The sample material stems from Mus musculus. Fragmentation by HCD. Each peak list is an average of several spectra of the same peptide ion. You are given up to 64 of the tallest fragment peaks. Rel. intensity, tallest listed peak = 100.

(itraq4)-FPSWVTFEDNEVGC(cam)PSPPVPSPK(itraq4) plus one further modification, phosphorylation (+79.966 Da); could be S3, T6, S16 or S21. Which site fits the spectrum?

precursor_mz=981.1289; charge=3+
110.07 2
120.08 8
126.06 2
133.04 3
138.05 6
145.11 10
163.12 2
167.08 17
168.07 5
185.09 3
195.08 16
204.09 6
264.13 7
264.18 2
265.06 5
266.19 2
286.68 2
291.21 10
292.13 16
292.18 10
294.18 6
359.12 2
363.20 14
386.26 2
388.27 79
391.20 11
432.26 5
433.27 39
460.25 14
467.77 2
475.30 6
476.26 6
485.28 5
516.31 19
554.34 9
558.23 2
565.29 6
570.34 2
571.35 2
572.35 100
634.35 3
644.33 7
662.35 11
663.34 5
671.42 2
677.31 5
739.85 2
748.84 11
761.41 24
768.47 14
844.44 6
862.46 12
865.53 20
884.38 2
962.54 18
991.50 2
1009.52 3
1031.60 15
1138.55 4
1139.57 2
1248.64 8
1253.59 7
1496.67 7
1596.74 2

A modification at S16 accounts for y7++ at 433.27, y4+ at 572.35 and y7+ at 865.53, whereas one at S21 does not. It is S16, and not T6, that fits y9++ at 565.29, b9+ at 1253.59 and b11+ at 1496.67. It is S16, and not S3, that fits b4+ at 662.35, b5+ at 761.41 and b9+ at 1253.59. Modification site S16, peptide (itraq4)-FPSWVTFEDNEVGC(cam)PS(ph)PPVPSPK(itraq4).

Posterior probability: 0.99
Annotation: 120.08 -> immonium F; 133.04 -> immonium C(cam); 145.11 -> cleaved tag; 167.08 -> int(PS-H2O); 185.09 -> int(PS); 264.18 -> a1+; 265.06 -> int(PS(ph)); 286.68 -> y4++; 291.21 -> y1+; 292.18 -> b1+; 294.18 -> int(PPV); 359.12 -> int(EDN); 388.27 -> y2+; 433.27 -> y7++; 467.77 -> y8-H3PO4++; 475.30 -> y3+; 476.26 -> b3+; 516.31 -> y9-H3PO4++; 554.34 -> y4-H2O+; 558.23 -> int(PS(ph)PPV); 565.29 -> y9++; 572.35 -> y4+; 634.35 -> a4+; 644.33 -> b4-H2O+; 662.35 -> b4+; 663.34 -> b4+ iso1; 671.42 -> y5+; 761.41 -> b5+; 768.47 -> y6+; 844.44 -> b6-H2O+; 862.46 -> b6+; 865.53 -> y7+; 1009.52 -> b7+; 1031.60 -> y9-H3PO4+; 1138.55 -> b8+; 1139.57 -> b8+ iso1; 1248.64 -> y11-H3PO4+; 1253.59 -> b9+; 1496.67 -> b11+